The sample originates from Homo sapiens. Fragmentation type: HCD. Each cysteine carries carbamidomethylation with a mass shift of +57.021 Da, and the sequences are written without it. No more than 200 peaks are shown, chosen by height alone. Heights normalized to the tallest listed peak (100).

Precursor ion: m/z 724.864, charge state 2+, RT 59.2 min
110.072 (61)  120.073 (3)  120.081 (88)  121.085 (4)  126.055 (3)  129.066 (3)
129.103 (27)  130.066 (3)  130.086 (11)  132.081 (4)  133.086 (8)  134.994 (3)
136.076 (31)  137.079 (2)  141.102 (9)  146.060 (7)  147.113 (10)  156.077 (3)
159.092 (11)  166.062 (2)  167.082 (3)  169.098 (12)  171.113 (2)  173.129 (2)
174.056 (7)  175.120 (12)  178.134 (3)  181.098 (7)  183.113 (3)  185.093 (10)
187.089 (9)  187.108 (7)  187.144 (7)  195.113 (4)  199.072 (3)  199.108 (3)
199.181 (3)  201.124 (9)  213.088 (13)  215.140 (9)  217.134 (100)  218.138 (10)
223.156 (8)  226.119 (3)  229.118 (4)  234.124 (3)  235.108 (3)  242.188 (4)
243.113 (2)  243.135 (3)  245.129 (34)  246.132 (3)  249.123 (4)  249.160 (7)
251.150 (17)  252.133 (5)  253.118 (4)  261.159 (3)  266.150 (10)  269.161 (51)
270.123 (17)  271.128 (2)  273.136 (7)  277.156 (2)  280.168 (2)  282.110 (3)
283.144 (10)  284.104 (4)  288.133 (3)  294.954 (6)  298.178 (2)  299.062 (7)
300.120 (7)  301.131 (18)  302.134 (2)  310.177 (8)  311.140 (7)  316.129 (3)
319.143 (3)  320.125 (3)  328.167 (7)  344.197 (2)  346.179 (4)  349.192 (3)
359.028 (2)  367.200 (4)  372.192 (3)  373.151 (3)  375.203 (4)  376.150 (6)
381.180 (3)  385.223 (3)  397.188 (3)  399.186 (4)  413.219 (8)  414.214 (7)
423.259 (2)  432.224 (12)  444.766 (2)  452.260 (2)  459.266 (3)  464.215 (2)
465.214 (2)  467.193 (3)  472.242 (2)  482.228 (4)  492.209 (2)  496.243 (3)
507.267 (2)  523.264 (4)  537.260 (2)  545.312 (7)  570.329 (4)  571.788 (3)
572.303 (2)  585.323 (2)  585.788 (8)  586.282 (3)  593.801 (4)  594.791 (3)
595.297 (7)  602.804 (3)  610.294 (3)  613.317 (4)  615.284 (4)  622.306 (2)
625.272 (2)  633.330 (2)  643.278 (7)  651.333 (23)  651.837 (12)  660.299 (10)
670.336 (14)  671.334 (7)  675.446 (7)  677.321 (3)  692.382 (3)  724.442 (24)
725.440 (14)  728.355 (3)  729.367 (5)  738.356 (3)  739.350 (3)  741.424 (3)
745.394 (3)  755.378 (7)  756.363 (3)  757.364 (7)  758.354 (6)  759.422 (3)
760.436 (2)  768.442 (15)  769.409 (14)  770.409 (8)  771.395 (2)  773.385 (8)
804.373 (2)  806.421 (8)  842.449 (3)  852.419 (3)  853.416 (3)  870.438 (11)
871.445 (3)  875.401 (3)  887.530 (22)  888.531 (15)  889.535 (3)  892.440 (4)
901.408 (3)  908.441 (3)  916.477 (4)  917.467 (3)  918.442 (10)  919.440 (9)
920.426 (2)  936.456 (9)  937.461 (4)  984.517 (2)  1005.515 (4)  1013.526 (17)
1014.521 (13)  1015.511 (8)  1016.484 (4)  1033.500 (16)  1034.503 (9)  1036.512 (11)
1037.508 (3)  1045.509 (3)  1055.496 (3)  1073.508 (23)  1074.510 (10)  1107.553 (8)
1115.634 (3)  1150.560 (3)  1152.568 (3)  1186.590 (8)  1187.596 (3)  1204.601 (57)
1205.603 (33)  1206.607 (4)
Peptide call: FPPATENFLYHL
P(correct): 0.99
Lower-ranked matches: none in contention
Modified residues: none; Elemental formula: C71H97N15O18; Bond coverage: 9 of 11; Observed mass: 1447.713 Da; Order taken from the database: T5-E6, H11-L12
Peak identities: 110.072 imm(H), 120.081 imm(F), 121.085 imm(F) M+1, 136.076 imm(Y), 137.079 imm(Y) M+1, 141.102 int(PA-CO), 169.098 int(PA), 195.113 int(PP), 217.134 a2, 218.138 a2 M+1, 245.129 b2, 246.132 b2 M+1, 249.160 int(LY-CO), 251.150 y2-H2O, 261.159 int(FL), 266.150 int(PPA), 269.161 y2, 273.136 int(YH-CO), 277.156 int(LY), 301.131 int(YH), 302.134 int(ATE), 367.200 int(PPAT), 375.203 int(NFL), 385.223 a4, 399.186 int(PATE), 413.219 b4, 414.214 y3-H2O, 432.224 y3, 492.209 int(TENF), 496.243 int(PPATE), 545.312 y4, 593.801 y10-H2O 2+, 602.804 y10 2+, 651.333 y11 2+, 651.837 y11 2+ M+1, 660.299 int(PATENF), 692.382 y5, 739.350 b7-H2O, 806.421 y6, 918.442 y7-NH3, 919.440 y7-NH3 M+1, 1036.512 y8, 1037.508 y8 M+1, 1107.553 y9, 1186.590 y10-H2O, 1187.596 y10-H2O M+1, 1204.601 y10, 1205.603 y10 M+1, 1206.607 y10 M+2